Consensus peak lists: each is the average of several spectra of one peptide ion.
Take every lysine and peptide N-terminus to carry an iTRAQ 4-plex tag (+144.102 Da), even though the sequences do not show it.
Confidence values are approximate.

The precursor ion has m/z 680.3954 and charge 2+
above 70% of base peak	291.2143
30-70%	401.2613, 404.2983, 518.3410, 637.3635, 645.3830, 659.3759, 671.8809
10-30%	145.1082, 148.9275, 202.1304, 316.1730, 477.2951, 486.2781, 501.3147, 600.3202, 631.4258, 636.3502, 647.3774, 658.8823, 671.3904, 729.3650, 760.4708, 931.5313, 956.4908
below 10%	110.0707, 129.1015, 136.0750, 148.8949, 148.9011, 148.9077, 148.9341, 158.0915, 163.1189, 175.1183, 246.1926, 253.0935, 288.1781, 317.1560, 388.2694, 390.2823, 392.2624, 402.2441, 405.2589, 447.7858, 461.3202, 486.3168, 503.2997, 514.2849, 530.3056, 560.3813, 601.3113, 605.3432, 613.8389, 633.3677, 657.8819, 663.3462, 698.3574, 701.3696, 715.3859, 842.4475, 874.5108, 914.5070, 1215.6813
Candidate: GNIGNEINIK (0.99)
Modified residues: only the fixed ones | Elemental formula: C53[13C]6H102N16[15N]2O18 | Calculated mass: 1358.7761 Da | Bond coverage: 9 of 9
Peak identities: [(145.11, "cleaved tag"), (202.13, "b1"), (288.18, "a2"), (291.21, "y1"), (316.17, "b2"), (401.26, "a3"), (404.30, "y2"), (486.28, "b4"), (501.31, "y3-17"), (518.34, "y3"), (600.32, "b5"), (631.43, "y4"), (671.39, "parent-18^2+"), (671.88, "parent-17^2+"), (701.37, "a6"), (729.37, "b6"), (760.47, "y5"), (842.45, "b7"), (874.51, "y6"), (914.51, "y7-17"), (931.53, "y7"), (956.49, "b8")]

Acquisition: The analysed material came from Plasmodium falciparum. The fragmentation method was HCD.